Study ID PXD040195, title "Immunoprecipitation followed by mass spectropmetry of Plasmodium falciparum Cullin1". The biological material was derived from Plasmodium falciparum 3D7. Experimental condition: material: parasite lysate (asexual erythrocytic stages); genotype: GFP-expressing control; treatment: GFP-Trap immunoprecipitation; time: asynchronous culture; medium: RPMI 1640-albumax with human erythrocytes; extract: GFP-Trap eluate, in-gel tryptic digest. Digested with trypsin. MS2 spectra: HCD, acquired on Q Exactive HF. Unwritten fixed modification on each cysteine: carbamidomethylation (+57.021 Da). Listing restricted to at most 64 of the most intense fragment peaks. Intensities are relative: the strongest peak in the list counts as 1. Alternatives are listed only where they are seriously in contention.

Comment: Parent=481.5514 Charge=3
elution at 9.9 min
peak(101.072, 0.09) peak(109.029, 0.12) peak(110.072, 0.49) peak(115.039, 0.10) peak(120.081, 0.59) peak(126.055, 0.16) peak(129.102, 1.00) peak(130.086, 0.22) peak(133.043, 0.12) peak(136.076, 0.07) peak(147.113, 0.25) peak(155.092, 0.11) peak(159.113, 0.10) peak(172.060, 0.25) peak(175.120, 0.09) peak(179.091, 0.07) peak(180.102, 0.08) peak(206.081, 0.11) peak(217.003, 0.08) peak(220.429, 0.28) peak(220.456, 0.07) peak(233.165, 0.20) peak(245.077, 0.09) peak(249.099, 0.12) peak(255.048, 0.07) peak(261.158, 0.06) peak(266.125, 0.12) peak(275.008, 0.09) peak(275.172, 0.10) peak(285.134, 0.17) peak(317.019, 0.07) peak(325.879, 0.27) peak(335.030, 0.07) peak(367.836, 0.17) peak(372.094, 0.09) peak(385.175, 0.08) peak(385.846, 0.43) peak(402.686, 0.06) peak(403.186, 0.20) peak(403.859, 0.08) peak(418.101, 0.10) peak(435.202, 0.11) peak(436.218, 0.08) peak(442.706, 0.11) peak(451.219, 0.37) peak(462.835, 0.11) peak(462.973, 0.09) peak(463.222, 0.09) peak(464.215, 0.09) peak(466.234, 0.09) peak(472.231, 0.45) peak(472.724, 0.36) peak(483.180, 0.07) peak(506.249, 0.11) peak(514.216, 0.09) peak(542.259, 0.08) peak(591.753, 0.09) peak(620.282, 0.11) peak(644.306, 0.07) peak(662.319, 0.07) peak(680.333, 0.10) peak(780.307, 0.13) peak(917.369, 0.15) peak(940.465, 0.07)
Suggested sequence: LFHQHCNACGAK (confidence 99%)
Mods: only the fixed ones
Formula: C60H91N21O17S2
Monoisotopic mass: 1441.6343 Da
Matched intensity: 40%
Source protein: Eukaryotic translation initiation factor 2 subunit beta (PF3D7_1010600, Q8IJT9)
Location: 186-197
Protein's organism: Plasmodium falciparum
Neutral mass: 1441.632 Da
Ions assigned: 101.072 (Q immonium), 110.072 (H immonium), 120.081 (F immonium), 129.102 (y1-H2O+), 130.086 (y1-NH3+), 133.043 (C(cam) immonium), 147.113 (y1+), 233.165 (a2+), 261.158 (b2+), 275.172 (y3+), 403.186 (b6-H2O++), 435.202 (y4+), 483.180 (internal-HCNA), 506.249 (y5+), 591.753 (y10++), 620.282 (y6+), 780.307 (y7+), 917.369 (y8+)